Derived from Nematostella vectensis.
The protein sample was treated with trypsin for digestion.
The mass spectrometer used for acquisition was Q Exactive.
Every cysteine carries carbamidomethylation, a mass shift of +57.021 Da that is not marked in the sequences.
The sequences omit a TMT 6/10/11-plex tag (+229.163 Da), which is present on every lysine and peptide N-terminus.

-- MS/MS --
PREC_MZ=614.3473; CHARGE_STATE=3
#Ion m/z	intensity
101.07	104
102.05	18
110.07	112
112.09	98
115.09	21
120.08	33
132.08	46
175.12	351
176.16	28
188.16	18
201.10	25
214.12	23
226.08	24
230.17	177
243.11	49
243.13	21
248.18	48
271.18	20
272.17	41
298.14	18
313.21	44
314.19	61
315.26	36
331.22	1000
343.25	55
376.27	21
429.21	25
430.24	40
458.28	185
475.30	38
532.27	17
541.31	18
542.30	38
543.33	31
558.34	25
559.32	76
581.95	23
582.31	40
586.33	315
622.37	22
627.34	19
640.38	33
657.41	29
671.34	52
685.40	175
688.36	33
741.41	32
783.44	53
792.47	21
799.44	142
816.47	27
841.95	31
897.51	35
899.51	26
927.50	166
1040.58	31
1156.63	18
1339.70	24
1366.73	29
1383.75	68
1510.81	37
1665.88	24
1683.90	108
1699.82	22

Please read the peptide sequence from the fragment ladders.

Precursor (3+) at m/z 614.3473: neutral mass 1840.020 Da.

y ladder as read from the C-terminus, with water plus a proton (19.018) as the base:
y1 175.12: +156.10 = R
y2 331.22: +156.10 = R
y4 559.32: +228.10 = tentatively D + L/I, or E + V, or M + P, or N + N, order unknown
y5 688.36: +129.04 = E
y? 1156.63: +468.27 = unidentified residues
y? 1383.75: +227.12 = tentatively A + R, or L/I + N, or Q + V, order unknown
Taking the last y ion from MH+ leaves 457.28 = tentatively D + L/I, or E + V, after taking off the terminal +229.16, order unknown

Here is the b series, read from the N-terminus and starting from a proton (1.007):
b1 343.25: +342.24 = L/I with the terminal +229.16
b2 458.28: +115.03 = D
b3 586.33: +128.05 = Q
b4 685.40: +99.07 = V
b5 799.44: +114.04 = N
b6 927.50: +128.06 = Q
b7 1040.58: +113.08 = L/I
b? 1510.81: +470.23 = unidentified residues
Gap from the last b ion to MH+ - H2O: 312.21 = a mass that would fit R + R

Given the precursor mass, the b ion at 1040.58 and the y ion at 688.36 break bonds that are 113.09 apart: L/I

From these steps alone: LDQVNQLLE<gap 228.10>RR. Each L may be isoleucine.

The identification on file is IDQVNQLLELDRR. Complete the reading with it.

The gap of 228.10 is LD, calculated 228.111.
Whole peptide: calculated 1840.037 Da, measured 1840.020.

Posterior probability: 99%
Matched peaks: 101.07 is imm Q, 102.05 is imm E, 112.09 is imm R-NH3, 175.12 is y1, 214.12 is int(VN), 230.17 is tag ion, 243.11 is int(NQ), 243.13 is int(LE), 313.21 is y2-H2O, 314.19 is y2-NH3, 315.26 is a1, 331.22 is y2, 343.25 is b1, 429.21 is y3-NH3, 458.28 is b2, 541.31 is y4-H2O, 542.30 is y4-NH3, 558.34 is a3, 559.32 is y4, 586.33 is b3, 657.41 is a4, 671.34 is y5-NH3, 685.40 is b4, 688.36 is y5, 783.44 is y6-H2O, 799.44 is b5, 897.51 is y7-NH3, 899.51 is a6, 927.50 is b6, 1040.58 is b7, 1156.63 is y9, 1366.73 is y11-NH3, 1383.75 is y11, 1510.81 is b11